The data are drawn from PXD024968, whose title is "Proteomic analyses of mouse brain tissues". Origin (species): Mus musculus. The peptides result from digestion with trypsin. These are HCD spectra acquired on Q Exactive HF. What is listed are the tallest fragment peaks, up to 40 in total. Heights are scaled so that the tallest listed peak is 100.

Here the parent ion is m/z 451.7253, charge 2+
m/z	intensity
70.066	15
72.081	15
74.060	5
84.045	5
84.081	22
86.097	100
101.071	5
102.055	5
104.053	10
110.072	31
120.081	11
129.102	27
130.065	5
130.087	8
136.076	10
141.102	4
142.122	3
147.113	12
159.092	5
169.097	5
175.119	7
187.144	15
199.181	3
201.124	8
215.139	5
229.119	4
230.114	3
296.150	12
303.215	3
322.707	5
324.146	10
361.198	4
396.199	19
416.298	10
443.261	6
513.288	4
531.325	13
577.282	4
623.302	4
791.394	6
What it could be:
  DLPPWM(+15.99)K	probable, 90%
PTMs: oxidation on M6 | Theoretical neutral mass: 901.4368 Da | Share of listed intensity explained: 47% | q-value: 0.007
Labelled peaks:
70.066	15	imm P
72.081	15	unknown
74.060	5	unknown
84.045	5	unknown
84.081	22	imm K-NH3
86.097	100	imm L/I
101.071	5	unknown
102.055	5	unknown
104.053	10	imm M
110.072	31	unknown
120.081	11	unknown
129.102	27	y1-H2O
130.065	5	unknown
130.087	8	y1-NH3
136.076	10	unknown
141.102	4	unknown
142.122	3	unknown
147.113	12	y1
159.092	5	imm W
169.097	5	unknown
175.119	7	unknown
187.144	15	unknown
199.181	3	unknown
201.124	8	a2
215.139	5	unknown
229.119	4	b2
230.114	3	unknown
296.150	12	unknown
303.215	3	unknown
322.707	5	unknown
324.146	10	unknown
361.198	4	unknown
396.199	19	unknown
416.298	10	unknown
443.261	6	unknown
513.288	4	unknown
531.325	13	unknown
577.282	4	y4
623.302	4	unknown
791.394	6	unknown